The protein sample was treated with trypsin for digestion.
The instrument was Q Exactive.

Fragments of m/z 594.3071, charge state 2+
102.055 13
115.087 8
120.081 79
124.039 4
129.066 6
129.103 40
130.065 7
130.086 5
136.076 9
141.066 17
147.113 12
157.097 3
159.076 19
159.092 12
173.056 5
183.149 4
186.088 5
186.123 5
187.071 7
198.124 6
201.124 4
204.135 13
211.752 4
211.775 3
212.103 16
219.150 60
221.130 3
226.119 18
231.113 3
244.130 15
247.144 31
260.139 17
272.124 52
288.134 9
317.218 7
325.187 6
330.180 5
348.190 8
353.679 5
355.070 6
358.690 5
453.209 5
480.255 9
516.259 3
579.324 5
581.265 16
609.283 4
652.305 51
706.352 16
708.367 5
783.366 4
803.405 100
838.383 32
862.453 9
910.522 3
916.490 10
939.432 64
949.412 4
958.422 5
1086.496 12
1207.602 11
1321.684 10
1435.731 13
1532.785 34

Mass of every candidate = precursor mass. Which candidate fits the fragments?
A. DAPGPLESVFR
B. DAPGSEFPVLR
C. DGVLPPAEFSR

It is C, DGVLPPAEFSR.

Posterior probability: 98%
Peak assignments: 102.055 is Imm-E, 120.081 is Imm-F, 173.056 is b2, 244.130 is a3, 272.124 is b3, 353.679 is y6++, 706.352 is y6, 803.405 is y7, 916.490 is y8